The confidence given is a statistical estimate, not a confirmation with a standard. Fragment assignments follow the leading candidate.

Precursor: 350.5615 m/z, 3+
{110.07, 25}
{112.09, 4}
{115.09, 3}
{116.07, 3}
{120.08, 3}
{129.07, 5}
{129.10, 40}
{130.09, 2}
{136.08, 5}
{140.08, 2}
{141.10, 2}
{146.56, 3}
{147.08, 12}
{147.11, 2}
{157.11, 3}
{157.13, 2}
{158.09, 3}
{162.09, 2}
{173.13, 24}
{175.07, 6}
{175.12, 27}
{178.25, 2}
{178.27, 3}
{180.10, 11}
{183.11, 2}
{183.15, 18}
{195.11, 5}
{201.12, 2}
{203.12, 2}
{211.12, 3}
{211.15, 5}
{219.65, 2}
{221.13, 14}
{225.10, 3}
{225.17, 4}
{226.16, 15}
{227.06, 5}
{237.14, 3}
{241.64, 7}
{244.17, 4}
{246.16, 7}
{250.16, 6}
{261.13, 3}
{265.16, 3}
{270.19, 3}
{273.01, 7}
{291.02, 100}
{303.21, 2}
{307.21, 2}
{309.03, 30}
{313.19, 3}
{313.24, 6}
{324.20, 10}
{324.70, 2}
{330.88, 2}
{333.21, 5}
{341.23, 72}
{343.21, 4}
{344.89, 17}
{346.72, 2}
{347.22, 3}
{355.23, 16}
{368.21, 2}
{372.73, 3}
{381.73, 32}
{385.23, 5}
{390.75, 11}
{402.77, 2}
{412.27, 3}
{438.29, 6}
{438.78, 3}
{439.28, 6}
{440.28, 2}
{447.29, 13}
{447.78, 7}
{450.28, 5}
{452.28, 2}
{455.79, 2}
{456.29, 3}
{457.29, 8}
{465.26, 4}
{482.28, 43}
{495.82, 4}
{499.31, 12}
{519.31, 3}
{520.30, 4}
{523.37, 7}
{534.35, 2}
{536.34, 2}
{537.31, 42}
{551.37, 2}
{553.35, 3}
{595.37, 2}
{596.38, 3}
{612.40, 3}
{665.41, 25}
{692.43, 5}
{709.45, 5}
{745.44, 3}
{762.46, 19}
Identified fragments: 175.12: y1 +R; 246.16: y2 +A; 499.31: y4 +PR; 250.16: y4++; 612.40: y5 +I; 709.45: y6 +P; 355.23: y6++; 390.75: y7++ +A; 447.29: y8++ +L; 270.19: b2 +RL; 341.23: b3 +A; 438.29: b4 +P; 219.65: b4++; 551.37: b5 +I; 402.77: b7++ +PR; 157.11: y1-H2O; 158.09: y1-NH3; 385.23: y3-NH3; 482.28: y4-NH3; 241.64: y4-NH3++; 595.37: y5-NH3; 692.43: y6-NH3; 346.72: y6-NH3++; 438.78: y8-NH3++; 324.20: b3-NH3; 534.35: b5-NH3; 313.24: a3; 344.89: p-NH3+++; 112.09: imm(R-NH3)
Peptide call: RLAPIPRAR
ID confidence: 99%
Elemental formula: C46H84N18O10 | Matched intensity: 34% | Bonds covered: 7 of 8 | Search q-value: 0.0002 | Measured neutral mass: 1048.663 Da | Order not fixed by the main ion series: P6-R7
Probable co-eluting peptide: SSLPKSFKR (3+), giving 175.07: b2; 303.21: y2; 450.28: y3; 537.31: y4; 665.41: y5; 762.46: y6

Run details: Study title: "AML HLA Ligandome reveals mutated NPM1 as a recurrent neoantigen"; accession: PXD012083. The sample was prepared from Homo sapiens. Experimental condition: clinical group: acute myeloid leukemia; extract: HLA-bound peptides (immunoprecipitation). Enzyme: none (no digestion step). Peptides were fragmented with HCD.